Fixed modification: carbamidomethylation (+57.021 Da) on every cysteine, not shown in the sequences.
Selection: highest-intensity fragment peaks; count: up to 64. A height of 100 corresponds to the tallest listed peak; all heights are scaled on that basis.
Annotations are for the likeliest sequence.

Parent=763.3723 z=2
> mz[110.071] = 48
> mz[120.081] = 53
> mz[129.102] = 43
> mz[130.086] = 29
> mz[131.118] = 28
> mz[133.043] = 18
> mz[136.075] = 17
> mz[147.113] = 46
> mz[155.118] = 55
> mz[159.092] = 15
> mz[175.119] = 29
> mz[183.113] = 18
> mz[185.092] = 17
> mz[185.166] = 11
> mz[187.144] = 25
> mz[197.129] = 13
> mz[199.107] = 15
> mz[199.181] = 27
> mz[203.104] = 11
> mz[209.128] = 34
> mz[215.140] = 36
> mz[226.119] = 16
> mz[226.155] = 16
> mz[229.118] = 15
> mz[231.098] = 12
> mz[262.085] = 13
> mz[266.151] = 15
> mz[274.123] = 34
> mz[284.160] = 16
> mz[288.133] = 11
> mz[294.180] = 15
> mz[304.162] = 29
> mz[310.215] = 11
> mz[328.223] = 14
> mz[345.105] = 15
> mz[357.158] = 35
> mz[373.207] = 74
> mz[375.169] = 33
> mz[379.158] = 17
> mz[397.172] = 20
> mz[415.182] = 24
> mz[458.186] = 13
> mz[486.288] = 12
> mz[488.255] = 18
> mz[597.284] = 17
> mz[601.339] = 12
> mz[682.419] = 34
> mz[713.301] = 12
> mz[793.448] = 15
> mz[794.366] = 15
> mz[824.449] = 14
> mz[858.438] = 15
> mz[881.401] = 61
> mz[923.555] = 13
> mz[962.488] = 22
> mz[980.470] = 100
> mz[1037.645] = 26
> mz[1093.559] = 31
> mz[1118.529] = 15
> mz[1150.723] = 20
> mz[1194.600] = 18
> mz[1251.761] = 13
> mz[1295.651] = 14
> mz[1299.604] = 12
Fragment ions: 175.12 is y1; 304.16 is y2; 794.37 is y6; 881.40 is y7; 980.47 is y8; 1093.56 is y9; 1194.60 is y10; 1295.65 is y11; 231.10 is b2; 415.18 is b4-H2O; 203.10 is a2; 120.08 is imm. F
Best hit: ETTTIVSFLDDER, 99%
PTMs: none
Matched intensity: 26%
Backbone bonds with an ion: 8 of 12
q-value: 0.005

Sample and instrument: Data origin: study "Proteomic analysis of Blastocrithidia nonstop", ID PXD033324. Conditions of this sample: organism: Blastocrithidia nonstop; strain: p57; material: cells; extract: tryptic peptides (FASP). The peptides come from proteins digested with trypsin. Tandem mass spectra were obtained on LTQ Orbitrap Elite by means of HCD fragmentation.